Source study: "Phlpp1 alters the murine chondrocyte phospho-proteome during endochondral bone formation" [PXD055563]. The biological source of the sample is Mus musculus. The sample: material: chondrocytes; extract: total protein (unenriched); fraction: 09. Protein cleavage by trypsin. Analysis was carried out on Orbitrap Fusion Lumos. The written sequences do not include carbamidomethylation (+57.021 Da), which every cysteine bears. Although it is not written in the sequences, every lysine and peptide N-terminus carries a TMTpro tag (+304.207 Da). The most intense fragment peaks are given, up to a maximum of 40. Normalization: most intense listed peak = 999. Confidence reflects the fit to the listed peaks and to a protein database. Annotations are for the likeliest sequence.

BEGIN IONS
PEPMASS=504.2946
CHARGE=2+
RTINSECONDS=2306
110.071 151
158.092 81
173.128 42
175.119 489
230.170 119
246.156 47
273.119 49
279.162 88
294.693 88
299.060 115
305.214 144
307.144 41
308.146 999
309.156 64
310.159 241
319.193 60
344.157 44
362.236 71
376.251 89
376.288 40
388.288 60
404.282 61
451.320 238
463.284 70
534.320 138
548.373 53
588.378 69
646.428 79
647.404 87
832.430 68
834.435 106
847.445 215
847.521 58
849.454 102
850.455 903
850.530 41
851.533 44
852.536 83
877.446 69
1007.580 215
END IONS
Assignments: 175.119 = y1; 376.251 = b1; 463.284 = b2; 534.320 = b3; 647.404 = b4; 158.092 = y1-NH3; 273.119 = y2-NH3; 344.157 = y3-NH3; 1007.580 = precursor; 305.214 = tag ion
Top hit: ASALADR
Assignment confidence: 98%
Modifications: only the fixed ones
Chemical formula: C36[13C]7H75N11[15N]2O14
Calculated monoisotopic mass: 1006.5732 Da
Matched intensity: 24%
Backbone bonds with an ion: 5 of 6
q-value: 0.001
Organism: Mus musculus
Precursor neutral mass: 1006.575 Da